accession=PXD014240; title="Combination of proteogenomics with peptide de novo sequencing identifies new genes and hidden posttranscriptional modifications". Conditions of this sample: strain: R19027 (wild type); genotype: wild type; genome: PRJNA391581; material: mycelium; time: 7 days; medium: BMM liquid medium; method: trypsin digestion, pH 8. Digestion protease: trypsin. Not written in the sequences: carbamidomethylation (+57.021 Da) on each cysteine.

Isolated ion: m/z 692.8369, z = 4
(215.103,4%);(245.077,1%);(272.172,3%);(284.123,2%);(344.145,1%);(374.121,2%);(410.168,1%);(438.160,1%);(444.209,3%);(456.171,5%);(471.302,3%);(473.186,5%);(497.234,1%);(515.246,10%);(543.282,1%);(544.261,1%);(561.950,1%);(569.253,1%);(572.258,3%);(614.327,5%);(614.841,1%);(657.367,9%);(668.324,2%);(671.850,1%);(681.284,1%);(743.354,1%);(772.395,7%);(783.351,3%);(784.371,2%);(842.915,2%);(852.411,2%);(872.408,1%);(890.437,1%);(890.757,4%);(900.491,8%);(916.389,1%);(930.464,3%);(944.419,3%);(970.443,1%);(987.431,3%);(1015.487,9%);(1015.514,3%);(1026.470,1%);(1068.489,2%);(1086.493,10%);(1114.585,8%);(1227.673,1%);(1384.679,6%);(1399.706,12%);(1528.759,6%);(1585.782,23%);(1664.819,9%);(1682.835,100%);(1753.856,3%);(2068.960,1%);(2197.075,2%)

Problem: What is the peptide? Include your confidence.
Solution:
1. VDEEVKEDAAPGEGDIVDKDGEAKPR: 99%

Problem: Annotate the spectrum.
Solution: 272.17 -> y(2), 471.30 -> y(4), 657.37 -> y(6), 772.40 -> y(7), 900.49 -> y(8), 1015.51 -> y(9), 1114.59 -> y(10), 1227.67 -> y(11), 671.85 -> y(12)++, 1399.71 -> y(13), 1528.76 -> y(14), 1585.78 -> y(15), 1682.84 -> y(16), 1753.86 -> y(17), 2068.96 -> y(20), 2197.08 -> y(21), 215.10 -> b(2), 344.15 -> b(3), 473.19 -> b(4), 572.26 -> b(5), 944.42 -> b(8), 1086.49 -> b(10), 1664.82 -> y(16)-H2O, 1026.47 -> y(20)-NH3++, 1068.49 -> b(10)-H2O, 544.26 -> a(5), 245.08 -> internal DE, 284.12 -> internal PGE, 374.12 -> internal DEE, 444.21 -> internal KEDA, 456.17 -> internal PGEGD, 569.25 -> internal PGEGDI

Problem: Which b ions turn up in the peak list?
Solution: b2, b3, b4, b5, b8 and b10.

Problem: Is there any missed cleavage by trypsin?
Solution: 2 (after K6 and K19).

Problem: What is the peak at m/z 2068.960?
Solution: The peak at m/z 2068.960 is assigned to y(20), which represents the last 20 residues (EDAAPGEGDIVDKDGEAKPR), charge 1+.